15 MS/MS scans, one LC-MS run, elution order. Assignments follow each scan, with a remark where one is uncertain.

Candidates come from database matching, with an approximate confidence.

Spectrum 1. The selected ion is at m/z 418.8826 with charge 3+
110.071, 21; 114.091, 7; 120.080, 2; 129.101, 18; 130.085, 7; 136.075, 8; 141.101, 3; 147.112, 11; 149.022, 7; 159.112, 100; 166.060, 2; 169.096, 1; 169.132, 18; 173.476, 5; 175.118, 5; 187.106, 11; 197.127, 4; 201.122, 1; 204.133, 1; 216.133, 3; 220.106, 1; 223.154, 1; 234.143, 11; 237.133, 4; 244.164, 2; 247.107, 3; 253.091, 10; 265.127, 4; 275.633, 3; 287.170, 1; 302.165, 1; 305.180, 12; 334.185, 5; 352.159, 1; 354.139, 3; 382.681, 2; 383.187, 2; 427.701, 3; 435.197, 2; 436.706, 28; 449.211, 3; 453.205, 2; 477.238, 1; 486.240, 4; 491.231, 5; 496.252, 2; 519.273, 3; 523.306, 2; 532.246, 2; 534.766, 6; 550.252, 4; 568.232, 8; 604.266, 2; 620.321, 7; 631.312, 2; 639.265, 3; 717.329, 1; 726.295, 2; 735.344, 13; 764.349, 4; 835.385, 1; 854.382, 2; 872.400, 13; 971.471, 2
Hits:
#1 SEHVPTVNWGK as its M+1 isotope (very high, 99%)
Molecular formula: C56H84N16O17; Share of listed intensity explained: 22%; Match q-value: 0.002; Neutral mass: 1253.626 Da (M+1 peak)
Peaks accounted for: 147.11 (y1) | 204.13 (y2) | 302.17 (y5++) | 519.27 (y9++) | 354.14 (b3) | 453.21 (b4) | 550.25 (b5) | 275.63 (b5++) | 129.10 (y1-H2O) | 130.09 (y1-NH3) | 187.11 (y2-NH3) | 486.24 (y4-H2O) | 435.20 (b4-H2O) | 532.25 (b5-H2O) | 110.07 (imm(H))

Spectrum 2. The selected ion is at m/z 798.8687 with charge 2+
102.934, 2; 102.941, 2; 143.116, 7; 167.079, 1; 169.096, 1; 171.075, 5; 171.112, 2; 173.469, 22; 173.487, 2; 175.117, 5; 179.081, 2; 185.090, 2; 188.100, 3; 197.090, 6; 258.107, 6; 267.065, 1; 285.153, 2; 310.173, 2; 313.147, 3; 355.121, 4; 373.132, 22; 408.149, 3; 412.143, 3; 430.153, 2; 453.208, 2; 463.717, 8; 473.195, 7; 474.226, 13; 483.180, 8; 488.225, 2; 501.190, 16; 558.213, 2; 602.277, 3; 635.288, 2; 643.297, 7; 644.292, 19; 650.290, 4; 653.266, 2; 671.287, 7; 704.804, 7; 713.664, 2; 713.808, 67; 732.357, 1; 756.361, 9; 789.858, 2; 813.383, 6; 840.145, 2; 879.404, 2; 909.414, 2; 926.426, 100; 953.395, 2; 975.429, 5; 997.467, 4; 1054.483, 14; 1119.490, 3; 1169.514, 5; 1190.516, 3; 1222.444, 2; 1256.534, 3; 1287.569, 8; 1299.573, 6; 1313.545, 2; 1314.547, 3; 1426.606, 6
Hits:
#1 GLP[Oxidation]GSDGAP[Oxidation]GPGGAP[Oxidation]GER (moderate, 75%)
Neutral mass: 1595.723 Da
Peaks accounted for: 175.12 (y1) | 474.23 (y4) | 602.28 (y6) | 756.36 (y8) | 813.38 (y9) | 926.43 (y10) | 463.72 (y10++) | 997.47 (y11) | 1054.48 (y12) | 1169.51 (y13) | 1256.53 (y14) | 1313.55 (y15) | 1426.61 (y16) | 713.81 (y16++) | 171.11 (b2) | 671.29 (b8) | 704.80 (y16-H2O++) | 143.12 (a2) | 643.30 (a8) | 789.86 (p-H2O++) | 171.08 (int P[Oxidation]G) | 185.09 (int AP[Oxidation]) | 258.11 (int P[Oxidation]GS) | 373.13 (int P[Oxidation]GSD) | 430.15 (int P[Oxidation]GSDG) | 453.21 (int P[Oxidation]GPGGA) | 501.19 (int P[Oxidation]GSDGA) | 1314.55 (y15 isotope)

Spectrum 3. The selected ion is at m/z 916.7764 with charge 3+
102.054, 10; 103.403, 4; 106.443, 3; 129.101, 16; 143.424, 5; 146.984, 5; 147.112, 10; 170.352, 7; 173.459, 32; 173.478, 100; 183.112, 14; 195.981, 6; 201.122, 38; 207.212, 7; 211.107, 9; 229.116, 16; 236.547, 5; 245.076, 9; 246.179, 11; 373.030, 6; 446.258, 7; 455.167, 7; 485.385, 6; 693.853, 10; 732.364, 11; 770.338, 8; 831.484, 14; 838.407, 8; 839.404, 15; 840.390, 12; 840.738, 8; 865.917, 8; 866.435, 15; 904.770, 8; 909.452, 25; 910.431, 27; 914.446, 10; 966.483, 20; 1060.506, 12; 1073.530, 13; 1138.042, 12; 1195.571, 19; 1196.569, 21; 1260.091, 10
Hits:
#1 EVEDESQISSKEPTKEDQIEAEVK as its M+1 isotope (high, 90%)
Molecular formula: C114H187N29O49; Share of listed intensity explained: 39%; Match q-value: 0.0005; Neutral mass: 2747.307 Da (M+1 peak)
Peaks accounted for: 147.11 (y1) | 246.18 (y2) | 446.26 (y4) | 1060.51 (y9) | 693.85 (y12++) | 909.45 (y16++) | 1073.53 (y19++) | 1195.57 (y21++) | 1260.09 (y22++) | 229.12 (b2) | 129.10 (y1-H2O) | 914.45 (y8-NH3) | 211.11 (b2-H2O) | 102.05 (a1) | 201.12 (a2) | 910.43 (p-H2O+++)

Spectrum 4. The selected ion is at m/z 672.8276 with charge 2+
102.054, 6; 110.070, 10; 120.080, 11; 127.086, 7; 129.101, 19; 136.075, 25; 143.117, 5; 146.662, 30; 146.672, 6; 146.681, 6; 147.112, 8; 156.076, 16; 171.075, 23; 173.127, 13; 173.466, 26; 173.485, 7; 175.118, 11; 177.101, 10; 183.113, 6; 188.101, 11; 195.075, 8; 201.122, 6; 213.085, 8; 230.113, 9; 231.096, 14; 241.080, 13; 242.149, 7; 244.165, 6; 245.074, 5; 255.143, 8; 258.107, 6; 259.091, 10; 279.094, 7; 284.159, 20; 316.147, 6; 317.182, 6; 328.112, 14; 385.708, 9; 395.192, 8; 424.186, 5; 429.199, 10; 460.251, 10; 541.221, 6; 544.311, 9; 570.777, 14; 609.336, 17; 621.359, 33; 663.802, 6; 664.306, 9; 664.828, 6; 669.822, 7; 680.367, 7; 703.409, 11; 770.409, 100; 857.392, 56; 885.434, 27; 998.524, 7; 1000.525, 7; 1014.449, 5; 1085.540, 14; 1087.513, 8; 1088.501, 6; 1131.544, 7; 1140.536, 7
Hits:
#1 EESLDPEQQLR as its M+1 isotope (very high, 99%)
Molecular formula: C55H90N16O23; Share of listed intensity explained: 31%; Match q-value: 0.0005; Neutral mass: 1343.641 Da (M+1 peak)
Peaks accounted for: 175.12 (y1) | 544.31 (y4) | 770.41 (y6) | 385.71 (y6++) | 885.43 (y7) | 998.52 (y8) | 1085.54 (y9) | 259.09 (b2) | 241.08 (b2-H2O) | 328.11 (b3-H2O) | 102.05 (a1) | 231.10 (a2) | 663.80 (p-NH3++) | 316.15 (int SLD) | 664.31 (p-NH3++ isotope)

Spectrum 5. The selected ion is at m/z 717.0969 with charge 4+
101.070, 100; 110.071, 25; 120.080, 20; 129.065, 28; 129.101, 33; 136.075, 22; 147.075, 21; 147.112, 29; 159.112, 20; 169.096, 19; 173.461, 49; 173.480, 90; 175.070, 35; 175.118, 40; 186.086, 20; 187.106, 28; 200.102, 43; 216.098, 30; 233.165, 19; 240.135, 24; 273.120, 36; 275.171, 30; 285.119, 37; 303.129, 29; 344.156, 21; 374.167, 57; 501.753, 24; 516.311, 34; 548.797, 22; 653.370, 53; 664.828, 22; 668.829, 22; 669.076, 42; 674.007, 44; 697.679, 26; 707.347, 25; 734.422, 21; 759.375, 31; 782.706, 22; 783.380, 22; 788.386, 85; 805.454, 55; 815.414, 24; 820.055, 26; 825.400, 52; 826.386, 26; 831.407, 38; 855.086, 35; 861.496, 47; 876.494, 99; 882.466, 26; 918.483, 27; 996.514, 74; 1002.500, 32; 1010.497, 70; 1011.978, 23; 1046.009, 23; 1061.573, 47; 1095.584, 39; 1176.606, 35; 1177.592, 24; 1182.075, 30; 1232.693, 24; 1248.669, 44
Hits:
#1 SSQAQSGQAPSHEMETIVNTQHEVLR as its M+1 isotope (very high, 99%)
Molecular formula: C117H190N38O44S; Share of listed intensity explained: 40%; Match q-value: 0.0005; Neutral mass: 2864.358 Da (M+1 peak)
Peaks accounted for: 175.12 (y1) | 516.31 (y4) | 653.37 (y5) | 882.47 (y7) | 996.51 (y8) | 1095.58 (y9) | 1010.50 (y17++) | 674.01 (y17+++) | 1046.01 (y18++) | 697.68 (y18+++) | 759.38 (y20+++) | 1182.08 (y21++) | 788.39 (y21+++) | 175.07 (b2) | 303.13 (b3) | 374.17 (b4) | 285.12 (b3-H2O) | 147.08 (a2) | 273.12 (int QSG) | 344.16 (int NTQ) | 101.07 (imm(Q)) | 110.07 (imm(H))

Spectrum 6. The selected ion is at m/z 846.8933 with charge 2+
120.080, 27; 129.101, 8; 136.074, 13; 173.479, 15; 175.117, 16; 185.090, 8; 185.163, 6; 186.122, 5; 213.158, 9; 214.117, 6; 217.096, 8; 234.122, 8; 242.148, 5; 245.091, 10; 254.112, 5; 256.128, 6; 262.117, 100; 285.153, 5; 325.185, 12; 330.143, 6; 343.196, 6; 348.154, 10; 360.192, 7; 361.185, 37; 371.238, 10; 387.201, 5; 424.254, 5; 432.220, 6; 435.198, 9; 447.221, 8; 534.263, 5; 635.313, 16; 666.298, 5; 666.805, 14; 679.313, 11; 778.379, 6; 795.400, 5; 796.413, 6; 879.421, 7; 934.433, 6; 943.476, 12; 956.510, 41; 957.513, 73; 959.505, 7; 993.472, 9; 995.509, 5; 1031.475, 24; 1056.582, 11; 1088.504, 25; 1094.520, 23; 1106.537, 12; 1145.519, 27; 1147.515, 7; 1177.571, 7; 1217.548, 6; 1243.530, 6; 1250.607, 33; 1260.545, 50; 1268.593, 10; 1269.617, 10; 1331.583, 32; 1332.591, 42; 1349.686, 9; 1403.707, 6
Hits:
#1 FNVAN[Deamidated]GGPSPDTVMER as its M+1 isotope (high, 90%)
Molecular formula: C71H110N20O26S; Share of listed intensity explained: 52%; Neutral mass: 1691.772 Da (M+1 peak)
Peaks accounted for: 175.12 (y1) | 435.20 (y3) | 534.26 (y4) | 635.31 (y5) | 934.43 (y8) | 1031.48 (y9) | 1088.50 (y10) | 1145.52 (y11) | 1260.55 (y12) | 1331.58 (y13) | 666.30 (y13++) | 262.12 (b2) | 361.19 (b3) | 432.22 (b4) | 1243.53 (y12-NH3) | 245.09 (b2-NH3) | 234.12 (a2) | 185.09 (int PS) | 186.12 (int NV-CO) | 214.12 (int NV) | 285.15 (int NVA) | 120.08 (imm(F)) | 666.81 (y13++ isotope) | 1332.59 (y13 isotope)

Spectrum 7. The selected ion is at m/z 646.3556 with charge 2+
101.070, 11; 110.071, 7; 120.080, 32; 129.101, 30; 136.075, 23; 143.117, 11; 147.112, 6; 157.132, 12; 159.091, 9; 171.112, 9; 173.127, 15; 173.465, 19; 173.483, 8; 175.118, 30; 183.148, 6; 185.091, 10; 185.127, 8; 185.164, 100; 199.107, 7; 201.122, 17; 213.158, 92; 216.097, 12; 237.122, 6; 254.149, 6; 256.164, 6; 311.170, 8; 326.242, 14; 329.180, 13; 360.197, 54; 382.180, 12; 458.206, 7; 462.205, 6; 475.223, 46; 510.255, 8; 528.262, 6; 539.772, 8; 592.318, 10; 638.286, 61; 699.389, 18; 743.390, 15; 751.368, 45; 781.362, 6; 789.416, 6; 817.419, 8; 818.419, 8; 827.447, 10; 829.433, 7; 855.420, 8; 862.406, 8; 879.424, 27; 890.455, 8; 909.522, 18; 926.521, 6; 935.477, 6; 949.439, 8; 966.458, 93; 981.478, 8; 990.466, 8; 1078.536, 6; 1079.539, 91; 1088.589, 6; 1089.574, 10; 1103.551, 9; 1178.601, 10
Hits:
#1 IVLSQLYN[Deamidated]GQR (very high, 99%)
Molecular formula: C57H94N16O18; Share of listed intensity explained: 65%; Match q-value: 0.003; Neutral mass: 1290.697 Da
Peaks accounted for: 175.12 (y1) | 360.20 (y3) | 475.22 (y4) | 638.29 (y5) | 751.37 (y6) | 879.42 (y7) | 966.46 (y8) | 1079.54 (y9) | 1178.60 (y10) | 213.16 (b2) | 326.24 (b3) | 862.41 (y7-NH3) | 949.44 (y8-NH3) | 185.16 (a2) | 173.13 (int LS-CO) | 201.12 (int LS) | 216.10 (int SQ) | 311.17 (int LSQ-H2O) | 329.18 (int LSQ) | 101.07 (imm(Q)) | 136.08 (imm(Y))

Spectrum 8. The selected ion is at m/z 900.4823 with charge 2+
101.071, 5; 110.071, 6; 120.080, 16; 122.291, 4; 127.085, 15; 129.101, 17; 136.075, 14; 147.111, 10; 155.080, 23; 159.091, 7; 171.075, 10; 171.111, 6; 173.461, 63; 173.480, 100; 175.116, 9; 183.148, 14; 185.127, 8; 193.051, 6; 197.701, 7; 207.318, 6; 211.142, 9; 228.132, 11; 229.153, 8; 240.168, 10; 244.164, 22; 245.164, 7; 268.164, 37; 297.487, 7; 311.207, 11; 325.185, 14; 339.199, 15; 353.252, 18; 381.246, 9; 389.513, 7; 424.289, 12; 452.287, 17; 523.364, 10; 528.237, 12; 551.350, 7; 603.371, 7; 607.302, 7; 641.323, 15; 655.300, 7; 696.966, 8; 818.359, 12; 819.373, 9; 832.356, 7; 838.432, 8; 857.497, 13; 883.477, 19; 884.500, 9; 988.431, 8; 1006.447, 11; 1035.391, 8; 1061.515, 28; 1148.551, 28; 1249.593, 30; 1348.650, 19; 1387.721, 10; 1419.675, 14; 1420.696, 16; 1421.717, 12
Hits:
#1 GPIIAVTSPNN[Deamidated]SFSAVPK (low, 45%)
#2 GPIIAVTSPN[Deamidated]NSFSAVPK (low, 45%)
Neutral mass: 1798.950 Da
Peaks accounted for (first sequence): 147.11 (y1) | 244.16 (y2) | 1061.52 (y10) | 1148.55 (y11) | 1249.59 (y12) | 1348.65 (y13) | 155.08 (b2) | 268.16 (b3) | 381.25 (b4) | 452.29 (b5) | 551.35 (b6) | 129.10 (y1-H2O) | 127.09 (a2) | 240.17 (a3) | 353.25 (a4) | 424.29 (a5) | 120.08 (imm(F))

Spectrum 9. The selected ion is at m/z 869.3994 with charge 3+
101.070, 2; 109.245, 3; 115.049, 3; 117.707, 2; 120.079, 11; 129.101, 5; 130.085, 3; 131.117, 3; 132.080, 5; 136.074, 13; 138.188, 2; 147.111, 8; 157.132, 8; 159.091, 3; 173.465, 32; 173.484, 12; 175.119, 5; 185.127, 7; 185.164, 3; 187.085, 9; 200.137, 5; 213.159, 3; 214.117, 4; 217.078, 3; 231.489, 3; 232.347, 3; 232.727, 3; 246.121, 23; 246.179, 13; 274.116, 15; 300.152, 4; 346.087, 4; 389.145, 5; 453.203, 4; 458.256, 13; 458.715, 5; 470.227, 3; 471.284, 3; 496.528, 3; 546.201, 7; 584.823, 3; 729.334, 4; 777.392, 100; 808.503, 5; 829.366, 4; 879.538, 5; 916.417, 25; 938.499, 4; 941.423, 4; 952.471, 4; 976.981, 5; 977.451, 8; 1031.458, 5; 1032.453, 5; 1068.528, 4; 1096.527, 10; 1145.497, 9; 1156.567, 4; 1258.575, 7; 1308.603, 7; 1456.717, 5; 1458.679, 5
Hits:
#1 SWDTEEALQSSLLNDPYQDTHR as its M+1 isotope (high, 90%)
Molecular formula: C111H165N31O42; Share of listed intensity explained: 25%; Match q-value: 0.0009; Neutral mass: 2605.176 Da (M+1 peak)
Peaks accounted for: 175.12 (y1) | 916.42 (y7) | 458.72 (y7++) | 1031.46 (y8) | 1145.50 (y9) | 1258.58 (y10) | 1458.68 (y12) | 274.12 (b2) | 389.15 (b3) | 246.12 (a2) | 101.07 (imm(Q)) | 136.07 (imm(Y)) | 159.09 (imm(W)) | 1032.45 (y8 isotope)

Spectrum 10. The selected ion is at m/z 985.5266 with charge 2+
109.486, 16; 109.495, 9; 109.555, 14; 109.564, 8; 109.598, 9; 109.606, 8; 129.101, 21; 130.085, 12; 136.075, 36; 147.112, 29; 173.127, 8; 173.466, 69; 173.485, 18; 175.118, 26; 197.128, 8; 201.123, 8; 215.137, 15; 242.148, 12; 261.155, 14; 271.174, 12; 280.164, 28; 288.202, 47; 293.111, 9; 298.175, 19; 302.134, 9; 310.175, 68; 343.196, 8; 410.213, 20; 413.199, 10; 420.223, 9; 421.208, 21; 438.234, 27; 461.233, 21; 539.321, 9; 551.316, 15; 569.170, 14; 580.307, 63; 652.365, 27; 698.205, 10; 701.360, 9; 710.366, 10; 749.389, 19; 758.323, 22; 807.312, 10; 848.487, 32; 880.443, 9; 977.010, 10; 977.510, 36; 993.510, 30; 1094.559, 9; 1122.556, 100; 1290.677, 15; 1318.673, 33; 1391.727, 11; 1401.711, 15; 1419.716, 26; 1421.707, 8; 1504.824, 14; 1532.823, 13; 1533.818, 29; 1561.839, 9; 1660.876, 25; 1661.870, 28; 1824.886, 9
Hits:
#1 VN[Ammonia-loss]GRPLEMIEPVTLQYK (moderate, 70%)
Neutral mass: 1969.039 Da
Peaks accounted for: 147.11 (y1) | 310.18 (y2) | 438.23 (y3) | 551.32 (y4) | 652.37 (y5) | 848.49 (y7) | 410.21 (b4) | 749.39 (b7) | 880.44 (b8) | 993.51 (b9) | 1122.56 (b10) | 1318.67 (b12) | 1419.72 (b13) | 710.37 (b13++) | 1532.82 (b14) | 1660.88 (b15) | 129.10 (y1-H2O) | 130.09 (y1-NH3) | 420.22 (y3-H2O) | 421.21 (y3-NH3) | 1401.71 (b13-H2O) | 701.36 (b13-H2O++) | 1094.56 (a10) | 1290.68 (a12) | 1391.73 (a13) | 977.01 (p-NH3++) | 173.13 (int VT-CO) | 197.13 (int PV) | 201.12 (int VT) | 215.14 (int TL) | 242.15 (int LQ) | 280.16 (int PVT-H2O) | 298.18 (int PVT) | 343.20 (int TLQ) | 136.08 (imm(Y)) | 1661.87 (b15 isotope)

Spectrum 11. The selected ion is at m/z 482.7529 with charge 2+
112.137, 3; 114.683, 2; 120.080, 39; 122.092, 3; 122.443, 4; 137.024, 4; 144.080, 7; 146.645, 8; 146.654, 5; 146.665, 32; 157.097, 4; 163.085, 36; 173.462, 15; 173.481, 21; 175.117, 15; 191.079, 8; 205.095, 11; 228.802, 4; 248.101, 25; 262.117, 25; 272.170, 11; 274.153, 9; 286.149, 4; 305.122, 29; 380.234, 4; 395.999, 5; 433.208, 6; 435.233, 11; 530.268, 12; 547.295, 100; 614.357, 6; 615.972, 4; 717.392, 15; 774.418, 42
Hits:
#1 [Carbamyl]-FGGLPFQR (high, 90%)
Molecular formula: C45H65N13O11; Share of listed intensity explained: 64%; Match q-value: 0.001; Neutral mass: 963.491 Da
Peaks accounted for: 175.12 (y1) | 547.30 (y4) | 274.15 (y4++) | 717.39 (y6) | 774.42 (y7) | 191.08 (b1) | 248.10 (b2) | 305.12 (b3) | 286.15 (y2-NH3) | 433.21 (y3-NH3) | 530.27 (y4-NH3) | 163.09 (a1) | 120.08 (imm(F))

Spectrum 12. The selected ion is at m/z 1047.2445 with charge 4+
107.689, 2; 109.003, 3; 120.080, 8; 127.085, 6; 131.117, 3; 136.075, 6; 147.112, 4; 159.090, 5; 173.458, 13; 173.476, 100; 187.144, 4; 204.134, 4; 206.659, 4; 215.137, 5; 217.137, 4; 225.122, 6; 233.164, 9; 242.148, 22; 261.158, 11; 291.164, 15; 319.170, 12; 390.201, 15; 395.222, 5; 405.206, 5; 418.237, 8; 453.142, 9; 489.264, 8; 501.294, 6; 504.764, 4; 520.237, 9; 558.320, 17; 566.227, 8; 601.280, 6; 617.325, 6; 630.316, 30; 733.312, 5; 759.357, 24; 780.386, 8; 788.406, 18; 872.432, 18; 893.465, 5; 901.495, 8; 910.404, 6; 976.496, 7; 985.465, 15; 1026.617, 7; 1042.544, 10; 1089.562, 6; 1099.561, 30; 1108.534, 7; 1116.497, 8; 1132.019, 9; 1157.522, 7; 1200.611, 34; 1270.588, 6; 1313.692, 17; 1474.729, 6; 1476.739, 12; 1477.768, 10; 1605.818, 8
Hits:
#1 LQYDPSTSLDILNN[Deamidated]GHSFQVTFADNDDSSTLTEGPISGK as its M+1 isotope (low, 50%)
#2 LQYDPSTSLDILNNGHSFQVTFADNDDSSTLTEGPISGK as its M+2 isotope (very low, 15%)
#3 LQYDPSTSLDILN[Deamidated]NGHSFQVTFADNDDSSTLTEGPISGK as its M+1 isotope (very low, 10%)
#4 LQYDPSTSLDILNNGHSFQVTFADN[Deamidated]DDSSTLTEGPISGK as its M+1 isotope (very low, 10%)
Neutral mass: 4184.949 Da (M+1 peak)
Peaks accounted for (first sequence): 147.11 (y1) | 204.13 (y2) | 291.16 (y3) | 501.29 (y5) | 558.32 (y6) | 788.41 (y8) | 901.50 (y9) | 1089.56 (y11) | 242.15 (b2) | 405.21 (b3) | 520.24 (b4) | 225.12 (b2-NH3) | 120.08 (imm(F)) | 136.08 (imm(Y))

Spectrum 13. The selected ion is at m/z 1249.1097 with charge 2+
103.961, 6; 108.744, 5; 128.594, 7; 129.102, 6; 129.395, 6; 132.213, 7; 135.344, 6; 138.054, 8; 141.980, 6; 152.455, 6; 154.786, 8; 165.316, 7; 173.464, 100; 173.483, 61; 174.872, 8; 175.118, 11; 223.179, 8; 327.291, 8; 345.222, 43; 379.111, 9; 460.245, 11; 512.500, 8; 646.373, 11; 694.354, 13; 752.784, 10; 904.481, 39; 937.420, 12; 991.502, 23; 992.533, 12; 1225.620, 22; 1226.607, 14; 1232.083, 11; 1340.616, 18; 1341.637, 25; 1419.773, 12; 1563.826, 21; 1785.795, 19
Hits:
#1 VLN[Deamidated]GQSISEEVDSFSPLSFDGIR (high, 85%)
#2 VLNGQ[Deamidated]SISEEVDSFSPLSFDGIR (very low, 5%)
Molecular formula: C109H169N27O40; Share of listed intensity explained: 34%; Neutral mass: 2496.205 Da
Peaks accounted for (first sequence): 175.12 (y1) | 345.22 (y3) | 460.25 (y4) | 694.35 (y6) | 904.48 (y8) | 991.50 (y9) | 1225.62 (y11) | 1340.62 (y12) | 1341.64 (b13-H2O)

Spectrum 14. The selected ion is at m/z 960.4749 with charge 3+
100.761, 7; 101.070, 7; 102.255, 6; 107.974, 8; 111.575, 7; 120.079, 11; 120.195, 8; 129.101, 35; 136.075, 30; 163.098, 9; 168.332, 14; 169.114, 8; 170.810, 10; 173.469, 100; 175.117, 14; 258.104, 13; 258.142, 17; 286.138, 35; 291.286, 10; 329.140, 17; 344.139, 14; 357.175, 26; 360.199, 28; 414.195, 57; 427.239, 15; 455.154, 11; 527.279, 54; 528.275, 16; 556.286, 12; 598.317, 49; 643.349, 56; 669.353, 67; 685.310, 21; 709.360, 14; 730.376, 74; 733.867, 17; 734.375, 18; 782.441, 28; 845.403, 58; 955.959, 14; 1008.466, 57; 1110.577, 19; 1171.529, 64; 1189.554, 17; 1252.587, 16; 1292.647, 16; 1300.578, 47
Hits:
#1 [Carbamidomethyl]-VEQIAAIAQELNELEYYDSPSVNAR (moderate, 70%)
Neutral mass: 2878.403 Da
Peaks accounted for: 175.12 (y1) | 360.20 (y3) | 643.35 (y6) | 730.38 (y7) | 845.40 (y8) | 1008.47 (y9) | 1171.53 (y10) | 1300.58 (y11) | 286.14 (b2) | 414.20 (b3) | 527.28 (b4) | 598.32 (b5) | 669.35 (b6) | 782.44 (b7) | 1110.58 (b10) | 357.18 (y7-NH3++) | 129.10 (a1) | 258.14 (a2) | 329.14 (int AQE) | 101.07 (imm(Q)) | 136.08 (imm(Y))

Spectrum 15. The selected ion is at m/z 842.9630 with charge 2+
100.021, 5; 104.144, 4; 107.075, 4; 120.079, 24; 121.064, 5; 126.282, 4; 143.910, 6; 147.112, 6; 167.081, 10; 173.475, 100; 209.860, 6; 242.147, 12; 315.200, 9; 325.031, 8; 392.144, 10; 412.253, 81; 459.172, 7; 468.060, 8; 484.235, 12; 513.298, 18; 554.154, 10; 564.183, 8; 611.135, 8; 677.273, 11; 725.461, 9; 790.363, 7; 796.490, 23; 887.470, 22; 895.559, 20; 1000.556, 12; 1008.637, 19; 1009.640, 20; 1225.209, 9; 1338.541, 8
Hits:
#1 GDFEDILVALVTPPAK (very high, 99%)
Molecular formula: C78H125N17O24; Share of listed intensity explained: 51%; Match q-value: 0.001; Neutral mass: 1683.911 Da; Specificity: one end was not made by the enzyme
Peaks accounted for: 147.11 (y1) | 315.20 (y3) | 412.25 (y4) | 513.30 (y5) | 725.46 (y7) | 796.49 (y8) | 895.56 (y9) | 1008.64 (y10) | 564.18 (b5) | 677.27 (b6) | 790.36 (b7) | 392.14 (int DFE) | 120.08 (imm(F)) | 1009.64 (y10 isotope)

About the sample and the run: The specimen is from Labeo rohita. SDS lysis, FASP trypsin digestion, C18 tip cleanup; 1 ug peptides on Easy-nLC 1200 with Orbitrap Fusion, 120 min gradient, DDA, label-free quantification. Conditions of this sample: material: intestine tissue; treatment: vehicle (PBS injection); time: 48 hours post infection. The digesting enzyme was trypsin. The instrument in this experiment was Orbitrap Fusion; ions were fragmented by HCD.